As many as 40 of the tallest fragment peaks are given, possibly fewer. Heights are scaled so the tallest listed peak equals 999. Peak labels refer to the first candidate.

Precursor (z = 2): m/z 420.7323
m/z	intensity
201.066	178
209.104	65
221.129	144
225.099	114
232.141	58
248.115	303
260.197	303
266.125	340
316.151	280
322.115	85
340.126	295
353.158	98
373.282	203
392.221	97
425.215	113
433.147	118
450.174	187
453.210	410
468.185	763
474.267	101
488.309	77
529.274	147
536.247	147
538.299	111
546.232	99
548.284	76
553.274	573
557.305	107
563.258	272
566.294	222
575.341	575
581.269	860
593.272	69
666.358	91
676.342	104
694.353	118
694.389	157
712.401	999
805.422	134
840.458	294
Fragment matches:
* 260.197 = y2
* 373.282 = y3
* 488.309 = y4
* 575.341 = y5
* 712.401 = y6
* 392.221 = y7²⁺
* 266.125 = b3
* 353.158 = b4
* 468.185 = b5
* 581.269 = b6
* 694.353 = b7
* 694.389 = y6-H2O
* 248.115 = b3-H2O
* 450.174 = b5-H2O
* 563.258 = b6-H2O
* 676.342 = b7-H2O
* 553.274 = a6
* 666.358 = a7
* 840.458 = precursor
* 209.104 = internal-AH
* 225.099 = internal-HS
* 316.151 = internal-SDL
* 322.115 = internal-HSD-H2O
* 340.126 = internal-HSD
* 453.210 = internal-HSDL
Leading candidate: GAHSDLLK (0.99)
Elemental formula: C36H61N11O12
Calculated monoisotopic mass: 839.4501 Da
Precursor error: -0.1 ppm
Intensity explained: 81%
Bonds covered: 7 of 7
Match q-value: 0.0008
Precursor neutral mass: 839.450 Da
Cleavage: one end was not made by the enzyme

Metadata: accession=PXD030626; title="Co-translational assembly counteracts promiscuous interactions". Sample: Saccharomyces cerevisiae. Sample conditions: material: affinity pull-down eluate. Peptides were generated by digestion with trypsin. The measurements were made on Orbitrap Fusion Lumos. Where isotope peaks gave a fragment's charge, it was converted to its singly charged m/z.